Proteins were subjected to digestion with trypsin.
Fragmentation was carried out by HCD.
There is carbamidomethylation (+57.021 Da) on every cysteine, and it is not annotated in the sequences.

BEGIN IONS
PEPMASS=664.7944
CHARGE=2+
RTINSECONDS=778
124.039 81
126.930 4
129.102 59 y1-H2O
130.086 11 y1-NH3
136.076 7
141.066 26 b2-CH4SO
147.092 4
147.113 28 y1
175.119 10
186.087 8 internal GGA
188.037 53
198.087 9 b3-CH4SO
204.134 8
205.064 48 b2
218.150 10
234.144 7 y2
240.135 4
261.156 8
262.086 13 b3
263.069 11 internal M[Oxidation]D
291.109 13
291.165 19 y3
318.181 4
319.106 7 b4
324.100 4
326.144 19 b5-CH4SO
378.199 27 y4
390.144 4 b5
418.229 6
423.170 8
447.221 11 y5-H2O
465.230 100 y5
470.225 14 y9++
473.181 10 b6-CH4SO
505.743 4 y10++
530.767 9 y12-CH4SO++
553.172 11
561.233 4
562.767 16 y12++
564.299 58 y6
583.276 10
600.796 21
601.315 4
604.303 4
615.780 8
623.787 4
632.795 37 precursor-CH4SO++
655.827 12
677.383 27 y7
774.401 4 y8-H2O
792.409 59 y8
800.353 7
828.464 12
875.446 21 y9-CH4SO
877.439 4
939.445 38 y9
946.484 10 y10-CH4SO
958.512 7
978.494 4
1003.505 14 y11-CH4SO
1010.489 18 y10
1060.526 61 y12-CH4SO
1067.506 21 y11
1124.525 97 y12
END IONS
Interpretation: GM[Oxidation]GGAM[Oxidation]DLVSSGSK
Confidence: 99%
PTMs: oxidation on M2 and oxidation on M6 | Monoisotopic mass: 1327.5748 Da | Precursor error: -0.4 ppm | Explained intensity: 73% | Bonds covered: 12 of 13 | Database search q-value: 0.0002 | Measured neutral mass: 1327.574 Da